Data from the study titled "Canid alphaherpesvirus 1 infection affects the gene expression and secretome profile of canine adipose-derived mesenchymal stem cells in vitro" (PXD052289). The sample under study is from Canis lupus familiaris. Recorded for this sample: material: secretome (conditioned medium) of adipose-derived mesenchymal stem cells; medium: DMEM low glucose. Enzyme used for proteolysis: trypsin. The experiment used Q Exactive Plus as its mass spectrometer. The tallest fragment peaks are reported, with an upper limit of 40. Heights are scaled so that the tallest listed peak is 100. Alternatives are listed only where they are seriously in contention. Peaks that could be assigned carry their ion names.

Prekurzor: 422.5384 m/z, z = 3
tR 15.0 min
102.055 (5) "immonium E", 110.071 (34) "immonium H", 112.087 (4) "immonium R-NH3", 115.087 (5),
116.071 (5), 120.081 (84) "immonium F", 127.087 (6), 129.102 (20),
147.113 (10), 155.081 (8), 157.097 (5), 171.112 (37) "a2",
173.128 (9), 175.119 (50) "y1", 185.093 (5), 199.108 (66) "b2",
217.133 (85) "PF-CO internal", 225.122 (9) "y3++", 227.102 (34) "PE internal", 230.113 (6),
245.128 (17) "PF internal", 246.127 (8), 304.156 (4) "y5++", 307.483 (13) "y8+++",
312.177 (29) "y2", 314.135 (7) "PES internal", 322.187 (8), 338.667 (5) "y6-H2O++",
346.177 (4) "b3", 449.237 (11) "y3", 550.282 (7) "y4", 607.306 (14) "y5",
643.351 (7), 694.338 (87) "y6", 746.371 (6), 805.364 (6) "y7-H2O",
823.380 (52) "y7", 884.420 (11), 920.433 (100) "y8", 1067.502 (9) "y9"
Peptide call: TPFPESGTHHR (very high, 99%)
Bond coverage: 9 of 10 | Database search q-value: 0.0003 | Measured neutral mass: 1264.593 Da